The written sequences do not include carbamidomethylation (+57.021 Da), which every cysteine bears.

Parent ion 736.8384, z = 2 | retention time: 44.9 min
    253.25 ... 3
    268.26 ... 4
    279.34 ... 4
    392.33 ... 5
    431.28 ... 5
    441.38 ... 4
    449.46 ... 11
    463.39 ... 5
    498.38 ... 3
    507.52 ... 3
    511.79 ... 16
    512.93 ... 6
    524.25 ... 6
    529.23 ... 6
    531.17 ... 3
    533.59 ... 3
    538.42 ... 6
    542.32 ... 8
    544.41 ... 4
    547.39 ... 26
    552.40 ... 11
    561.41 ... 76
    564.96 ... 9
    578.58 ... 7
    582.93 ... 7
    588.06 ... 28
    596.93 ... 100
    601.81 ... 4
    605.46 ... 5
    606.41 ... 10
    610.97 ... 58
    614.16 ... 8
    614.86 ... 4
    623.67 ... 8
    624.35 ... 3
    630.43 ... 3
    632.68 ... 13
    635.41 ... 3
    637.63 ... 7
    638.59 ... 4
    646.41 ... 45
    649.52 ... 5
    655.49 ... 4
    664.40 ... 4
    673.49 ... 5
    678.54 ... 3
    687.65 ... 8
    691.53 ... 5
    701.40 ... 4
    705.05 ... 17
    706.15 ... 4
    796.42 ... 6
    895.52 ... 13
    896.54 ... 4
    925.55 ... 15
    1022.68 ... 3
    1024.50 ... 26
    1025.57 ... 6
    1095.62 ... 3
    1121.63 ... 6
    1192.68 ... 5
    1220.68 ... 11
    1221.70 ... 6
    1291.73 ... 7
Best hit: VPEGDHIM[+15.9949]EPVAY
Chance of being right: 98%
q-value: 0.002
Species: Drosophila melanogaster
Peptide ends: one end was not made by the enzyme
Fragment assignments: 253.25 -> y2 | 431.28 -> y4-H2O | 449.46 -> y4 | 498.38 -> b5 | 552.40 -> b10-H2O^2 | 561.41 -> b10^2 or y5-NH3 | 610.97 -> b11^2 | 635.41 -> b6 | 646.41 -> b12^2 | 895.52 -> b8 | 896.54 -> b8+i | 1024.50 -> b9 | 1025.57 -> b9+i | 1121.63 -> b10 | 1192.68 -> a11 | 1220.68 -> b11 | 1221.70 -> b11+i | 1291.73 -> b12

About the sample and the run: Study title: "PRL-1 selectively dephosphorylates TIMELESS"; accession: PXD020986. Species of origin: Drosophila melanogaster. S2 cells transfected with kinases, tagged TIM/PER and PRL-1 or PRL-1 dsRNA; copper induction, MG132 and cycloheximide; immunoprecipitation, SDS-PAGE band excision, in-gel digestion; LTQ Orbitrap Elite phosphosite identification (Proteome Discoverer msf results). Proteins were proteolysed with trypsin. Instrument = LTQ Orbitrap Elite; fragmentation = CID. Fragments were measured at unit resolution, so match them within 0.5 m/z.